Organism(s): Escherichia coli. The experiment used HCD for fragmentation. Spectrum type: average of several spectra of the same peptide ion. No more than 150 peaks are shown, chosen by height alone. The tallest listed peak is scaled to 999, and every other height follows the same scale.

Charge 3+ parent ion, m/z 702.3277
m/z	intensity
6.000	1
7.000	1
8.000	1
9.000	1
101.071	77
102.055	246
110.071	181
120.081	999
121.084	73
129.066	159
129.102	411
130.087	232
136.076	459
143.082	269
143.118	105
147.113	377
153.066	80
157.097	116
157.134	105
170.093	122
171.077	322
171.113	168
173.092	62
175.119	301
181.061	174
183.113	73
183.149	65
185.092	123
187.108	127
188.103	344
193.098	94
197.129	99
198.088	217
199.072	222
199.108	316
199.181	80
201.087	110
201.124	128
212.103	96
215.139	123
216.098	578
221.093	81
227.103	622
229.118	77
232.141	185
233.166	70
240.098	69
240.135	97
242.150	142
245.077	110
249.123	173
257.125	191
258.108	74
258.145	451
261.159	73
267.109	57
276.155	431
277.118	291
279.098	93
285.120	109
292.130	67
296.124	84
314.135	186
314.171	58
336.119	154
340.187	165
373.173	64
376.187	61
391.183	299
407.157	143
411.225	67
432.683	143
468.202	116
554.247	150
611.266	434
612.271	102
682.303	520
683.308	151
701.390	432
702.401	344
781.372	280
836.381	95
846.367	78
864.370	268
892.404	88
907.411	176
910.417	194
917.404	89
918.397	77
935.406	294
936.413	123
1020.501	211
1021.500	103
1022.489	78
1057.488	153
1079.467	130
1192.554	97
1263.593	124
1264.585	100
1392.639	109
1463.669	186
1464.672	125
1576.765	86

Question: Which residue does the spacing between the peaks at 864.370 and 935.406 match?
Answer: The residue mass of alanine (A) is 71.037, which matches the gap of 71.036.

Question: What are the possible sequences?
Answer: NTSPEIAEAIFEVAGYDEK, carrying a sodium ion in place of a proton (+21.982 Da) at an undetermined site, very strong, 99%

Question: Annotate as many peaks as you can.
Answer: {"101.071": "int. AG-CO", "102.055": "Imm-E", "120.081": "Imm-F", "121.084": "Imm-F+i", "129.066": "int. AG", "129.102": "y1-H2O", "130.087": "y1-NH3", "136.076": "Imm-Y", "143.118": "int. VA-CO", "147.113": "y1", "157.097": "int. SP-CO", "171.113": "int. VA", "185.092": "int. SP", "188.103": "a2", "193.098": "int. GY-CO", "198.088": "b2-H2O", "199.072": "b2-NH3", "199.108": "int. PE-CO", "201.124": "int. EV-CO", "216.098": "b2", "221.093": "int. GY", "227.103": "int. PE", "229.118": "int. EV", "233.166": "int. IF-CO", "245.077": "int. DE", "249.123": "int. FE-CO", "258.145": "y2-H2O", "261.159": "int. IF", "276.155": "y2", "277.118": "int. FE", "279.098": "int. YD", "285.120": "b3-H2O", "292.130": "int. AGY", "296.124": "int. SPE-H2O", "314.135": "int. SPE", "314.171": "int. EIA", "336.119": "int. GYD", "340.187": "int. PEI", "373.173": "y3-H2O", "376.187": "int. FEV", "391.183": "y3", "407.157": "int. AGYD", "411.225": "int. PEIA", "554.247": "y4", "611.266": "y5", "612.271": "y5+i", "682.303": "y6", "683.308": "y6+i", "781.372": "y7", "836.381": "a8", "846.367": "b8-H2O", "864.370": "b8", "892.404": "y8-H2O", "907.411": "a9", "910.417": "y8", "917.404": "b9-H2O", "918.397": "b9-H2O+i", "935.406": "b9", "936.413": "b9+i", "1057.488": "y9", "1392.639": "y12", "1463.669": "y13", "1464.672": "y13+i", "1576.765": "y14"}